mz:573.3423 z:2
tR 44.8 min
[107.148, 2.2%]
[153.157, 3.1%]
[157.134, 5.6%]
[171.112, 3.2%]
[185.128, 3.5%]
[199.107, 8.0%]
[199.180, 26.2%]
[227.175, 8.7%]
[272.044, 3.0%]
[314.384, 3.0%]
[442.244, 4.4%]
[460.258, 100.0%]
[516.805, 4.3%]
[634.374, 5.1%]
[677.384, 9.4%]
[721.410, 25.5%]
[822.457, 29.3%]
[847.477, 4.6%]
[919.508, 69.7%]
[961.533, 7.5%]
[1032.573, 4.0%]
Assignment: ILPTSTSVSLK, 99%
Modifications: none | Formula: C51H92N12O17 | Monoisotopic mass: 1144.6703 Da | Precursor mass error: -0.3 ppm | Share of listed intensity explained: 85% | Cleavages seen: 5 of 10 | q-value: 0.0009 | From protein: Leucine-specific-binding protein (livK, A0A0D8FQH3) | Protein's organism: Ferrimicrobium acidiphilum | Specificity: one end was not made by the enzyme | Stretches of unproven order: T6-K11
Peak labels:
[107.148, 2.2%] "?"
[153.157, 3.1%] "?"
[157.134, 5.6%] "?"
[171.112, 3.2%] "internal PT-CO"
[185.128, 3.5%] "?"
[199.107, 8.0%] "internal PT"
[199.180, 26.2%] "a2"
[227.175, 8.7%] "b2"
[272.044, 3.0%] "?"
[314.384, 3.0%] "?"
[442.244, 4.4%] "?"
[460.258, 100.0%] "y9^2"
[516.805, 4.3%] "y10^2"
[634.374, 5.1%] "y6"
[677.384, 9.4%] "?"
[721.410, 25.5%] "y7"
[822.457, 29.3%] "y8"
[847.477, 4.6%] "?"
[919.508, 69.7%] "y9"
[961.533, 7.5%] "?"
[1032.573, 4.0%] "?"

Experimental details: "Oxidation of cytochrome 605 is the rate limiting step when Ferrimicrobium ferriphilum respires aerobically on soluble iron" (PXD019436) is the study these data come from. Source organism: Ferrimicrobium acidiphilum DSM 19497. Conditions of this sample: strain: DSM 19497; material: cells. The enzyme used for digestion was trypsin. MS2 spectra: HCD, acquired on Orbitrap Fusion.